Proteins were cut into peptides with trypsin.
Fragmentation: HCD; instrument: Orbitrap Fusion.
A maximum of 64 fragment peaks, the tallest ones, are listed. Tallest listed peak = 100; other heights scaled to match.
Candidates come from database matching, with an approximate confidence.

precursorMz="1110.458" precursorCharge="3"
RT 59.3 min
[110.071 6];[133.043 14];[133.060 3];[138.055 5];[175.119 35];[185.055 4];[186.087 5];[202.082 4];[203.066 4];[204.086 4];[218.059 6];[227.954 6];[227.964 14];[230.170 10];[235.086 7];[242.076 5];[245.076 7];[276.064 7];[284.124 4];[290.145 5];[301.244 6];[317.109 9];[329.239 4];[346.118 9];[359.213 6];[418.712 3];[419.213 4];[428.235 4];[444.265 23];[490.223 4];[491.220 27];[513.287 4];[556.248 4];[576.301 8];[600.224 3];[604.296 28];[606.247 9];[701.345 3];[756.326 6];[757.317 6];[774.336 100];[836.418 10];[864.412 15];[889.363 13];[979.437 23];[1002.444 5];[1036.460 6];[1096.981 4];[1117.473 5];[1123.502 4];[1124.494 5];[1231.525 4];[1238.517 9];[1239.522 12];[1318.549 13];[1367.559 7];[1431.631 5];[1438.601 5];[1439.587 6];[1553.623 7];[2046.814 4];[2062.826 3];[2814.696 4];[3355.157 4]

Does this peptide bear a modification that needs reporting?
Yes. Present: a TMT 6/10/11-plex tag on the N-terminus, carbamidomethylation on C3 and carbamidomethylation on C13.

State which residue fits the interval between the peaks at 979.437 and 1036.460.
Between the peaks lies a gap of 57.023, matching glycine (G), for which the residue mass is 57.021.

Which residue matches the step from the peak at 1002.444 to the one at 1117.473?
A residue mass of 115.027, that of aspartate (D), matches the observed gap of 115.029.

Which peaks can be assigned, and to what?
175.119 y1, 290.145 y2, 491.220 y4, 606.247 y5, 774.336 y7, 889.363 y8, 1002.444 y9, 1117.473 y10, 1231.525 y11, 1318.549 y12, 1431.631 y13, 329.239 b1, 444.265 b2, 604.296 b3, 701.345 b4, 864.412 b5, 979.437 b6, 1036.460 b7, 1238.517 b9, 1367.559 b10, 1438.601 b11, 1553.623 b12, 756.326 y7-H2O, 757.317 y7-NH3, 301.244 a1, 576.301 a3, 836.418 a5, 185.055 int(SD-H2O), 186.087 int(GQ), 202.082 int(SN), 203.066 int(SD), 218.059 int(C(cam)G), 245.076 int(DE), 276.064 int(DC(cam)), 284.124 int(DPA), 317.109 int(SND), 346.118 int(C(cam)GQ), 600.224 int(PADSND), 133.043 immonium C(cam), 230.170 intact tag, 1239.522 b9 M+1

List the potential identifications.
(tmt)-VDC(cam)PYDGSDEADC(cam)GQISNDIDPADSNDR [confident, 99%]

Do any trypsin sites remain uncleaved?
None.